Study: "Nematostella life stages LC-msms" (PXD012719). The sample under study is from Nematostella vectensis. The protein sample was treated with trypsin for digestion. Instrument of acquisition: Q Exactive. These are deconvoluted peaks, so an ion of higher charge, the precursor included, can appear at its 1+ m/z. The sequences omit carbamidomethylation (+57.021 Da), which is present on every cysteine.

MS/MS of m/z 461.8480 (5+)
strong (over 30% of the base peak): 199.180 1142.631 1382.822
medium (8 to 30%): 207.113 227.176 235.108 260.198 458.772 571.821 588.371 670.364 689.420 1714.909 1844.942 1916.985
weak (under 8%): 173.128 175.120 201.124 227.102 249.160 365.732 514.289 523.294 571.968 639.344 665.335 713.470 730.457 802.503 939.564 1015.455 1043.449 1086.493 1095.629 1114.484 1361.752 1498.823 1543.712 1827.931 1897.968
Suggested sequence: LIYAMNTHVHADHITGTGLLK (confidence 99%)
Modified residues: none; Chemical formula: C103H165N29O29S; Precursor mass error: -0.5 ppm; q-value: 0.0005; Protein match: Persulfide dioxygenase ETHE1, mitochondrial (NEMVEDRAFT_v1g184895, A7S2J6); Position in protein: 54-74; Protein's organism: Nematostella vectensis; Neutral mass: 2304.204 Da; Residues the ladder does not order: Y3-A4, N6-T7, V9-D12, G16-L19, L20-K21
Ion assignments: 199.180 a2, 689.420 y7, 1844.942 y17, 260.198 y2, 588.371 y6, 227.176 b2, 1498.823 y14, 802.503 y8, 1827.931 y17-NH3, 1897.968 y18-H2O, 1361.752 y13, 939.564 y9, 571.968 y16 3+